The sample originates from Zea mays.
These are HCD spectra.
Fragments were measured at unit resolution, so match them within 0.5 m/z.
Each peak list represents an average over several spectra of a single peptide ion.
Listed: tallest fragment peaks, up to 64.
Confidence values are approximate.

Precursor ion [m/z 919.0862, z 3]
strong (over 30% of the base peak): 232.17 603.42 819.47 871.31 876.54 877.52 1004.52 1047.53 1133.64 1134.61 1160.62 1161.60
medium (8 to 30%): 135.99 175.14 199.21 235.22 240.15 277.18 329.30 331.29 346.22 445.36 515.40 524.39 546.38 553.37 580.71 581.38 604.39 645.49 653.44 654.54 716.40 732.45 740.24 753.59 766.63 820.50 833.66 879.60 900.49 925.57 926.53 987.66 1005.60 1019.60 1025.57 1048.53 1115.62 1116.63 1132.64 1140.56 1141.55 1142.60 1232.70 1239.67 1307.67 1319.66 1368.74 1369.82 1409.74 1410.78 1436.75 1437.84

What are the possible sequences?
1) EDERDAPSFLFESVEQGSEGTNVGR (0.99)

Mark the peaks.
175.14	y1+
232.17	y2+
331.29	y3+
346.22	a3+
445.36	y4+
524.39	b9++
546.38	y5+
603.42	y6+
604.39	y6+ 13C
645.49	b5+ or b11-H2O++
654.54	b11++
716.40	b6+
732.45	y7+
753.59	b13-H2O++
819.47	y8+
820.50	y8+ 13C
876.54	y9+
877.52	y9+ 13C
900.49	b8+
1004.52	y10+
1005.60	y10+ 13C
1047.53	b9+
1048.53	b9+ 13C
1115.62	y11-H2O+
1132.64	a10+
1133.64	y11+
1134.61	y11+ 13C
1142.60	b10-H2O+
1160.62	b10+
1161.60	b10+ 13C
1232.70	y12+
1307.67	b11+
1319.66	y13+
1436.75	b12+
1437.84	b12+ 13C

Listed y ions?
y1, y2, y3, y4, y5, y6, y7, y8, y9, y10, y11, y12 and y13.